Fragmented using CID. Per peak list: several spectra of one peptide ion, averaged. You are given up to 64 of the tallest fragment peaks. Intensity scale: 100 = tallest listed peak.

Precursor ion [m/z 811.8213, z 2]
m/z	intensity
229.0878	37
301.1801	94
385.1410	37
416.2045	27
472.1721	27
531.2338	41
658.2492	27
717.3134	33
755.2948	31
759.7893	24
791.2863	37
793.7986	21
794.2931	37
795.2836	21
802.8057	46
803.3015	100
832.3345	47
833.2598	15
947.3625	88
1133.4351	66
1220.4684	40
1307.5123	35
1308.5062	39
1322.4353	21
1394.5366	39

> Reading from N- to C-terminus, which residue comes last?
K (lysine).

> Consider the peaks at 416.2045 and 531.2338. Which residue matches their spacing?
A gap of 115.0293 fits aspartate (D), residue mass 115.0269.

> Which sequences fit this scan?
NNSSSWDDWDDPGK
Confidence: firm, 99%

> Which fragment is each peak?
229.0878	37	b2
301.1801	94	y3
385.1410	37	b4-H2O
416.2045	27	y4
472.1721	27	b5-H2O
531.2338	41	y5
658.2492	27	b6-H2O
717.3134	33	y6
755.2948	31	none
759.7893	24	none
791.2863	37	b7
793.7986	21	none
794.2931	37	none
795.2836	21	none
802.8057	46	precursor-H2O^2+
803.3015	100	precursor-NH3^2+
832.3345	47	y7
833.2598	15	none
947.3625	88	y8
1133.4351	66	y9
1220.4684	40	y10
1307.5123	35	y11
1308.5062	39	y11 iso1
1322.4353	21	b11
1394.5366	39	y12

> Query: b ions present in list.
b2, b7 and b11.

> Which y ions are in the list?
y3, y4, y5, y6, y7, y8, y9, y10, y11 and y12.

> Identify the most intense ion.
Identity of m/z 803.3015: precursor-NH3^2+ - the whole peptide after loss of ammonia.

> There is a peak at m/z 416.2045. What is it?
The signal at m/z 416.2045 corresponds to y4, namely the last 4 residues (DPGK), charge 1+.